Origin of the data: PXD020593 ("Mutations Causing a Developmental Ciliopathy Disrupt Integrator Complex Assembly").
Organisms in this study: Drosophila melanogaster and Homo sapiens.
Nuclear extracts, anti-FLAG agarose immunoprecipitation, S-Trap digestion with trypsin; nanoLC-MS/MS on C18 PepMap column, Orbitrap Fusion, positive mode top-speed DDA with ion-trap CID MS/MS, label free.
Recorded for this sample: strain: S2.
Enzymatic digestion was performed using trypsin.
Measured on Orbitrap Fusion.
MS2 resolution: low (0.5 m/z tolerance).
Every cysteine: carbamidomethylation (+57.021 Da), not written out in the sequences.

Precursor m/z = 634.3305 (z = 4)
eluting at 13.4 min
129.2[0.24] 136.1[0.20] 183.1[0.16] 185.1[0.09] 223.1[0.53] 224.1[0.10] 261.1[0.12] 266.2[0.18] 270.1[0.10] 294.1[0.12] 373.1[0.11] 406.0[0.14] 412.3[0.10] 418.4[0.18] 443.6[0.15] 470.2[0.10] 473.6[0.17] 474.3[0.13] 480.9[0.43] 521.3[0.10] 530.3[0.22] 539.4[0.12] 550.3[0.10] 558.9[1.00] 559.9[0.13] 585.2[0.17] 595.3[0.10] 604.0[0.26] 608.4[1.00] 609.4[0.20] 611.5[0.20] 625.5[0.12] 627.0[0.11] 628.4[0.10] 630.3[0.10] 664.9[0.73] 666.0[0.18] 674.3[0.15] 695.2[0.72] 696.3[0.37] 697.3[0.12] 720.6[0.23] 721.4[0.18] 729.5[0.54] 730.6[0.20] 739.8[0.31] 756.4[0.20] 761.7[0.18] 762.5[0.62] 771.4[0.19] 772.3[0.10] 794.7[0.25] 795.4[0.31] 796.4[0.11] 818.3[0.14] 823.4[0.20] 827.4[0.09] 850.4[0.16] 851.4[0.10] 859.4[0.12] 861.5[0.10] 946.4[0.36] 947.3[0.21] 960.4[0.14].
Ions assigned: 136.1 imm Y; 223.1 a2; 406.0 y11^3; 412.3 y7^2; 470.2 y4; 539.4 b10^2; 558.9 y10^2; 604.0 b11^2; 608.4 y11^2; 664.9 y12^2; 674.3 b6; 695.2 y6; 696.3 y6 M+1; 729.5 y13^2; 795.4 y14^2; 818.3 b8; 823.4 y7; 946.4 b9; 947.3 b9 M+1; 960.4 y8
Leading candidate: SYGRPISGQMEIVGVHKPQHGTR (prob. 0.99)
Modifications: none; Theoretical neutral mass: 2533.2972 Da; Error: -1.7 ppm; Explained intensity: 50%; Cleavages seen: 11 of 22; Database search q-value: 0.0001; Protein's organism: Drosophila melanogaster; Precursor neutral mass: 2533.293 Da; Order not fixed by the main ion series: S1-I6, S7-G8, G14-V15, P18-Q19, H20-R23